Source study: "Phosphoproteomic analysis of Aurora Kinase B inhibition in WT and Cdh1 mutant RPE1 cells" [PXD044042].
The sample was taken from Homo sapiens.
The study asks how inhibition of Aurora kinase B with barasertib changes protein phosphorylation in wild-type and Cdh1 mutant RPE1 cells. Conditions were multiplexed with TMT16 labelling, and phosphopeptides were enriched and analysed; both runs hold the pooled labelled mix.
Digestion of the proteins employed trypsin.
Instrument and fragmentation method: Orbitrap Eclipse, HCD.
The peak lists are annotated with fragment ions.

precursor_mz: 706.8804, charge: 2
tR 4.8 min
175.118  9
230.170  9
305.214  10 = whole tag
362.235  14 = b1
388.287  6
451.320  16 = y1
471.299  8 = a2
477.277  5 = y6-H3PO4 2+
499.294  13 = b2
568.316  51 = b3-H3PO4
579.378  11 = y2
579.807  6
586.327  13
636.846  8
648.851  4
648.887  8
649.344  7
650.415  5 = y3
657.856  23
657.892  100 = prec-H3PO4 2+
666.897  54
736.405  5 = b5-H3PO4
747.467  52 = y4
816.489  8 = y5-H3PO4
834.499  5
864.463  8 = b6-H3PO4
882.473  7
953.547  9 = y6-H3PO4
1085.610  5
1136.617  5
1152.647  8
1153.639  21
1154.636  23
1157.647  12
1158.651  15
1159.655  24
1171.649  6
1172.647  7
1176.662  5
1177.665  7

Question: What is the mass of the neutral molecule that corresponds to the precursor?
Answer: From (m/z − 1.00728) × 2 we get 1411.746 Da.

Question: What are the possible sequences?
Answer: (+304.21)-GHS(+79.97)PAQK(+304.21) - 0.99

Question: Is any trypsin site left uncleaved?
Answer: No missed cleavages.